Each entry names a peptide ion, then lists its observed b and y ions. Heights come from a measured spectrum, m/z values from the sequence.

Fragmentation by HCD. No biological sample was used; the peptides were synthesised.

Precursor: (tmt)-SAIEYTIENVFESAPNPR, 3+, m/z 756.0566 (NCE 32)
pic 175.12 intensité 7 y1
pic 272.17 intensité 15 y2
pic 388.24 intensité 4 b2
pic 483.27 intensité 54 y4
pic 501.32 intensité 12 b3
pic 554.30 intensité 26 y5
pic 630.37 intensité 33 b4
pic 641.34 intensité 47 y6
pic 770.38 intensité 42 y7
pic 793.43 intensité 37 b5
pic 894.48 intensité 53 b6
pic 917.45 intensité 100 y8
pic 1007.56 intensité 22 b7
pic 1016.52 intensité 10 y9
pic 1130.56 intensité 6 y10
pic 1136.60 intensité 15 b8
pic 1250.65 intensité 8 b9
pic 1259.60 intensité 6 y11
pic 1349.71 intensité 5 b10

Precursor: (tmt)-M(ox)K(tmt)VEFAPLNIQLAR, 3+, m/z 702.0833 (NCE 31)
pic 175.12 intensité 34 y1
pic 246.16 intensité 3 y2
pic 359.24 intensité 4 y3
pic 367.74 intensité 8 b2²⁺
pic 377.21 intensité 4 b1
pic 417.27 intensité 14 b3²⁺
pic 462.78 intensité 26 y8²⁺
pic 481.79 intensité 44 b4²⁺
pic 487.30 intensité 10 y4
pic 498.30 intensité 4 y9²⁺
pic 555.33 intensité 32 b5²⁺
pic 590.84 intensité 81 b6²⁺
pic 600.38 intensité 8 y5
pic 639.37 intensité 5 b7²⁺
pic 695.91 intensité 11 b8²⁺
pic 714.43 intensité 22 y6
pic 752.93 intensité 38 b9²⁺
pic 809.48 intensité 17 b10²⁺
pic 827.51 intensité 15 y7
pic 864.52 intensité 27 y13²⁺
pic 873.50 intensité 16 b11²⁺
pic 924.56 intensité 100 y8
pic 930.05 intensité 5 b12²⁺
pic 962.57 intensité 3 b4
pic 965.57 intensité 7 b13²⁺
pic 995.60 intensité 27 y9
pic 1109.64 intensité 4 b5
pic 1142.67 intensité 35 y10
pic 1180.68 intensité 9 b6
pic 1271.71 intensité 18 y11
pic 1370.78 intensité 8 y12

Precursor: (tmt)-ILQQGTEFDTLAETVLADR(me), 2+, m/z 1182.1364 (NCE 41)
pic 189.13 intensité 90 y1
pic 304.16 intensité 5 y2
pic 343.25 intensité 100 b1
pic 375.20 intensité 5 y3
pic 456.34 intensité 57 b2
pic 488.28 intensité 8 y4
pic 584.40 intensité 44 b3
pic 587.35 intensité 5 y5
pic 688.40 intensité 13 y6
pic 712.46 intensité 16 b4
pic 769.48 intensité 9 b5
pic 817.44 intensité 5 y7
pic 870.52 intensité 9 b6
pic 888.48 intensité 6 y8
pic 999.57 intensité 18 b7
pic 1001.56 intensité 5 y9
pic 1102.61 intensité 29 y10
pic 1146.64 intensité 5 b8
pic 1217.64 intensité 4 y11
pic 1261.66 intensité 9 b9
pic 1362.71 intensité 6 b10
pic 1364.71 intensité 7 y12
pic 1475.79 intensité 3 b11
pic 1493.75 intensité 3 y13
pic 1651.82 intensité 5 y15

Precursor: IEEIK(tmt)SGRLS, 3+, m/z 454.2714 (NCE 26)
pic 243.13 intensité 14 b2
pic 372.18 intensité 5 b3
pic 432.26 intensité 3 y4
pic 438.78 intensité 20 y6²⁺
pic 495.32 intensité 17 y7²⁺
pic 519.29 intensité 10 y5
pic 559.84 intensité 100 y8²⁺
pic 624.36 intensité 77 y9²⁺

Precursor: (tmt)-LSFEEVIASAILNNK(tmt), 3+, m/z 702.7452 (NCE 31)
pic 359.23 intensité 4 y4²⁺
pic 376.28 intensité 26 y1
pic 490.32 intensité 33 y2
pic 604.36 intensité 93 y3
pic 706.40 intensité 4 b4
pic 717.45 intensité 79 y4
pic 830.53 intensité 28 y5
pic 835.44 intensité 47 b5
pic 901.57 intensité 11 y6
pic 934.51 intensité 100 b6
pic 988.60 intensité 15 y7
pic 1047.59 intensité 20 b7
pic 1059.64 intensité 10 y8
pic 1118.63 intensité 9 b8
pic 1276.70 intensité 4 b10

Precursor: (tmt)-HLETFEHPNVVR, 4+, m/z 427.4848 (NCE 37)
pic 175.12 intensité 35 y1
pic 184.12 intensité 12 b1²⁺
pic 240.66 intensité 5 b2²⁺
pic 274.19 intensité 14 y2
pic 292.68 intensité 17 y5²⁺
pic 305.18 intensité 11 b3²⁺
pic 355.71 intensité 10 b4²⁺
pic 361.21 intensité 8 y6²⁺
pic 367.23 intensité 100 b1
pic 373.26 intensité 17 y3
pic 480.31 intensité 20 b2
pic 487.30 intensité 52 y4
pic 499.26 intensité 2 y8²⁺
pic 584.35 intensité 86 y5
pic 609.36 intensité 14 b3
pic 710.40 intensité 15 b4
pic 721.41 intensité 15 y6
pic 850.45 intensité 10 y7
pic 857.47 intensité 7 b5
pic 986.51 intensité 9 b6
pic 997.52 intensité 2 y8

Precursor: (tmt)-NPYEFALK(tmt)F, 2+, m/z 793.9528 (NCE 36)
pic 344.21 intensité 100 b1
pic 441.27 intensité 10 b2
pic 523.34 intensité 38 y2
pic 604.33 intensité 14 b3
pic 622.35 intensité 1 y8²⁺
pic 636.43 intensité 30 y3
pic 707.47 intensité 33 y4
pic 711.41 intensité 19 b8²⁺
pic 733.37 intensité 37 b4
pic 854.53 intensité 29 y5
pic 880.44 intensité 26 b5
pic 951.48 intensité 32 b6
pic 983.58 intensité 21 y6
pic 1064.56 intensité 19 b7
pic 1146.64 intensité 9 y7
pic 1243.69 intensité 57 y8

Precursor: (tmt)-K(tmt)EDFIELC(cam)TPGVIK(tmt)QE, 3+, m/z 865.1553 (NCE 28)
pic 276.12 intensité 2 y2
pic 358.74 intensité 3 b2²⁺
pic 416.25 intensité 44 b3²⁺
pic 489.79 intensité 9 b4²⁺
pic 500.31 intensité 71 y7²⁺
pic 546.33 intensité 22 b5²⁺
pic 550.83 intensité 14 y8²⁺
pic 587.43 intensité 1 b1
pic 610.85 intensité 66 b6²⁺
pic 630.84 intensité 3 y9²⁺
pic 633.38 intensité 19 y3
pic 667.39 intensité 61 b7²⁺
pic 687.39 intensité 2 y10²⁺
pic 746.46 intensité 24 y4
pic 747.41 intensité 69 b8²⁺
pic 751.91 intensité 5 y11²⁺
pic 797.93 intensité 99 b9²⁺
pic 831.50 intensité 4 b3
pic 845.53 intensité 5 y5
pic 874.97 intensité 11 b11²⁺
pic 902.55 intensité 14 y6
pic 924.50 intensité 14 b12²⁺
pic 978.57 intensité 2 b4
pic 981.04 intensité 6 b13²⁺
pic 999.60 intensité 100 y7
pic 1091.65 intensité 5 b5
pic 1100.65 intensité 20 y8
pic 1159.67 intensité 2 b14²⁺
pic 1220.69 intensité 10 b6
pic 1260.68 intensité 15 y9
pic 1333.78 intensité 5 b7
pic 1373.77 intensité 6 y10
pic 1493.81 intensité 3 b8
pic 1502.81 intensité 2 y11
pic 1594.86 intensité 5 b9
pic 1762.96 intensité 1 y13

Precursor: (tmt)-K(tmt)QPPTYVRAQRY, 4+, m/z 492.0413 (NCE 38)
pic 182.08 intensité 13 y1
pic 294.22 intensité 30 b1²⁺
pic 358.25 intensité 100 b2²⁺
pic 396.73 intensité 4 y6²⁺
pic 406.77 intensité 9 b3²⁺
pic 466.24 intensité 4 y3
pic 476.96 intensité 13 b8³⁺
pic 505.82 intensité 74 b5²⁺
pic 537.28 intensité 26 y4
pic 543.33 intensité 22 b10³⁺
pic 577.31 intensité 17 y9²⁺
pic 587.36 intensité 35 b6²⁺
pic 625.84 intensité 35 y10²⁺
pic 636.89 intensité 4 b7²⁺
pic 689.86 intensité 9 y11²⁺

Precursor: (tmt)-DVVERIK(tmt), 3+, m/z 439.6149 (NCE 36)
pic 245.18 intensité 2 y2²⁺
pic 323.23 intensité 24 y3²⁺
pic 345.20 intensité 28 b1
pic 376.28 intensité 100 y1
pic 387.76 intensité 4 y4²⁺
pic 414.74 intensité 19 b5²⁺
pic 437.29 intensité 8 y5²⁺
pic 444.27 intensité 45 b2
pic 486.82 intensité 41 y6²⁺
pic 489.36 intensité 37 y2
pic 543.33 intensité 35 b3
pic 672.38 intensité 19 b4